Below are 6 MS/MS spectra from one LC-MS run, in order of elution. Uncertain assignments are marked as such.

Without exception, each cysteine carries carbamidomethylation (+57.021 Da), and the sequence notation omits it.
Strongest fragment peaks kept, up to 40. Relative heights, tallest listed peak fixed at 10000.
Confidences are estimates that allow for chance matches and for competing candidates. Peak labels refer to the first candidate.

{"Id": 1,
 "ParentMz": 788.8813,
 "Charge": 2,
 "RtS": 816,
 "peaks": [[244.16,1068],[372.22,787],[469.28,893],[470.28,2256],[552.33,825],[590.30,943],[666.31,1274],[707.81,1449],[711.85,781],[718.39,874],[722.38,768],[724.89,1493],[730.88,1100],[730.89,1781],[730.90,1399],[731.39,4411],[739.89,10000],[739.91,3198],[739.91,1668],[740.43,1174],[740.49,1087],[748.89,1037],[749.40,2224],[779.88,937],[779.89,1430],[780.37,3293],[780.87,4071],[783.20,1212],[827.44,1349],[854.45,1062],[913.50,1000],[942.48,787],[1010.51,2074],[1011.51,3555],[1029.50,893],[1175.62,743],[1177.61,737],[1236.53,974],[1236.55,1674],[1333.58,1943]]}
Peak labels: 244.16 y2 | 372.22 y3 | 469.28 y4 | 1236.53 y11 | 552.33 b5 | 854.45 b8 | 1333.58 b12 | 666.31 y12-H2O(2+) | 749.40 b7-H2O | 1010.51 b10-H3PO4 | 739.89 precursor-H3PO4(2+) | 779.88 precursor-H2O(2+) | 780.37 precursor-NH3(2+) | 780.87 precursor-NH3(2+) iso1
First choice: RALPNNTSSS[Phospho]PQPK (0.50) or RALPNNTSS[Phospho]SPQPK (0.35)
Positional isomers that this scan does not fully resolve.
Source protein: Cellular tumor antigen p53 (TP53, P04637); Residues: 306-319; Observed mass: 1575.748 Da

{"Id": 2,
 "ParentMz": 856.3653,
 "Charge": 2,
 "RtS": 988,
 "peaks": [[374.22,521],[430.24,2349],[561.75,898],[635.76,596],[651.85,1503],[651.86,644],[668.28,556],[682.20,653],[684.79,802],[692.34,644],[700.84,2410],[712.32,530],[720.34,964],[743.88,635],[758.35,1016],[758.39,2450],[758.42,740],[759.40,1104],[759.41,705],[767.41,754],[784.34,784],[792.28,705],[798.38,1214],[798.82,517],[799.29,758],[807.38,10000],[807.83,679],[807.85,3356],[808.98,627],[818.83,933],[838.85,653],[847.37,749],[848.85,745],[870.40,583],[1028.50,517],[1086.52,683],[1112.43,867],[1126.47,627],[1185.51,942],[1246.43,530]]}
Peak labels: 430.24 y4 | 668.28 y6 | 700.84 y13(2+) | 784.34 y14(2+) | 651.85 y13-H3PO4(2+) | 692.34 y13-NH3(2+) | 807.38 precursor-H3PO4(2+) | 847.37 precursor-H2O(2+)
First choice: GSS[Phospho]PGPRPVEGT[Phospho]PASR (0.85) or GSS[Phospho]PGPRPVEGTPAS[Phospho]R (0.05)
Positional isomers that this scan does not fully resolve.
Mass error: +1.9 ppm; Matched intensity: 40%; Source protein: Chromatin assembly factor 1 subunit B (CHAF1B, Q13112); Residues: 408-423; Observed mass: 1710.716 Da

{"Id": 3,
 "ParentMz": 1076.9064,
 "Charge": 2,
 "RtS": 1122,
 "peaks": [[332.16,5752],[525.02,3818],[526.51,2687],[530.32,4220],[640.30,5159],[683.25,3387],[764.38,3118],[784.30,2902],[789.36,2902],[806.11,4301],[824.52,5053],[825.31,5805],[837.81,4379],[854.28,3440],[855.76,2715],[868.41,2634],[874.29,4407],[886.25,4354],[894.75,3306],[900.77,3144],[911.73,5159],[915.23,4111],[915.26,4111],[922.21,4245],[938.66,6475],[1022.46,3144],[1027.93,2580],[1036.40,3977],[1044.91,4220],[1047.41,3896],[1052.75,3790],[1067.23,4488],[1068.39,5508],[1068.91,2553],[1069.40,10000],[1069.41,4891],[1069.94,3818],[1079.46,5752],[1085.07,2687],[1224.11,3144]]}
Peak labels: 764.38 y7 | 1022.46 y9 | 332.16 b3 | 837.81 y15-H2O(2+) | 1027.93 precursor-H3PO4(2+) | 1044.91 precursor-CH4SO(2+) | 1068.39 precursor-NH3(2+)
First choice: M[Oxidation]LAESDES[Phospho]GDEESVSQTDK (0.35) or M[Oxidation]LAES[Phospho]DESGDEESVSQTDK (0.25)
Positional isomers that this scan does not fully resolve.
Observed mass: 2151.798 Da

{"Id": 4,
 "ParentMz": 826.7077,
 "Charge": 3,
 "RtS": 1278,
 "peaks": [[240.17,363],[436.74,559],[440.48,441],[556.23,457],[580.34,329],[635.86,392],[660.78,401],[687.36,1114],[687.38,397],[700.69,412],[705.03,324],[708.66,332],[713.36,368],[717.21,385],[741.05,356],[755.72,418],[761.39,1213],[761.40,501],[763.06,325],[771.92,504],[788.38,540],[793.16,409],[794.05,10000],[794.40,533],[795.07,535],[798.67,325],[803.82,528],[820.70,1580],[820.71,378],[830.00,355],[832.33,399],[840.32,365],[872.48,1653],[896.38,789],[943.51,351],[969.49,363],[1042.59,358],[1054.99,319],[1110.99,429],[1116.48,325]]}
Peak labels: 687.36 y6 | 872.48 y8 | 436.74 y8(2+) | 943.51 y9 | 1042.59 y10 | 635.86 y12(2+) | 1110.99 y19(2+) | 803.82 b13(2+) | 832.33 b14(2+) | 896.38 b15(2+) | 794.05 precursor-H3PO4(3+) | 820.70 precursor-H2O(3+)
First choice: KES[Phospho]KEEETS[Phospho]IDVAGKPNEVTK (0.55) or KESKEEET[Phospho]S[Phospho]IDVAGKPNEVTK (0.15) or KES[Phospho]KEEET[Phospho]SIDVAGKPNEVTK (0.15)
Positional isomers that this scan does not fully resolve.
Source protein: Monocarboxylate transporter 1 (SLC16A1, P53985); Residues: 459-479; Observed mass: 2477.101 Da

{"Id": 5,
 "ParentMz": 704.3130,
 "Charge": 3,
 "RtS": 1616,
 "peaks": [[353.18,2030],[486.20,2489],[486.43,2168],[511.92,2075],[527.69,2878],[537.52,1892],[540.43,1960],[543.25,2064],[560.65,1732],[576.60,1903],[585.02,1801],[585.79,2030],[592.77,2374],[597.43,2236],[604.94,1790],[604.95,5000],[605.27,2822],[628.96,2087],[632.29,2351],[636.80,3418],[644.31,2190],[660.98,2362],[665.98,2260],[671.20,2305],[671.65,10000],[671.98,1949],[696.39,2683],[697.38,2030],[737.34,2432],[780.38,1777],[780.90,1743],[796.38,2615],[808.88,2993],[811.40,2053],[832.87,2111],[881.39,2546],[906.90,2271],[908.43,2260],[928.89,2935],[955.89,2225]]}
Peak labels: 696.39 y7 | 811.40 y8 | 906.90 y18-H2O(2+) | 671.65 precursor-H3PO4(3+)
First choice: S[Phospho]LSQGSTNSNMLDVQGGAHK (0.25) or SLS[Phospho]QGSTNSNMLDVQGGAHK (0.10) or SLSQGSTNS[Phospho]NMLDVQGGAHK (0.10) or SLSQGS[Phospho]TNSNMLDVQGGAHK (0.10)
Positional isomers that this scan does not fully resolve.
Observed mass: 2109.917 Da

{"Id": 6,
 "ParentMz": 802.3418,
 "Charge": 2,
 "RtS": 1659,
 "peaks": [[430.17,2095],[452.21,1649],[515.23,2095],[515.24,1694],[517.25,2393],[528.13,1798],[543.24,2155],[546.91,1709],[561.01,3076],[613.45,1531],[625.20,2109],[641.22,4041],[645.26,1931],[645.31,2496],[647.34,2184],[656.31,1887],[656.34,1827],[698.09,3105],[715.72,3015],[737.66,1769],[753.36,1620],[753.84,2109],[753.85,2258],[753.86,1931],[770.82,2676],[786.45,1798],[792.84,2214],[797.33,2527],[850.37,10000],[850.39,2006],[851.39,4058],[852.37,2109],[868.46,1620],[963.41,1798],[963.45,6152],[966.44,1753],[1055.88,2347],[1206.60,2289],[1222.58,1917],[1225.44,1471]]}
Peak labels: 850.37 y7 | 963.45 y8 | 528.13 b5 | 641.22 b6 | 645.31 y12-H3PO4(2+) | 543.24 b6-H3PO4 | 656.31 b7-H3PO4 | 753.36 precursor-H3PO4(2+) | 753.86 precursor-H3PO4(2+) iso1
First choice: SESS[Phospho]GILPNTTDM[Oxidation]R (0.40) or SES[Phospho]SGILPNTTDM[Oxidation]R (0.35) or S[Phospho]ESSGILPNTTDM[Oxidation]R (0.10)
Positional isomers that this scan does not fully resolve.
Source protein: A-kinase anchor protein 1, mitochondrial (AKAP1, Q92667); Residues: 105-118; Observed mass: 1602.669 Da

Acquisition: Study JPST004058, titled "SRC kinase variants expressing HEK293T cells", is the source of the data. This sample is of Homo sapiens origin. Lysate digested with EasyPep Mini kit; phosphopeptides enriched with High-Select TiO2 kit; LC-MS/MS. Sample conditions: strain: HEK293T; material: cell lysate; extract: TiO2 phosphopeptide enrichment; genotype: GFP only (control). The peptides come from proteins digested with trypsin.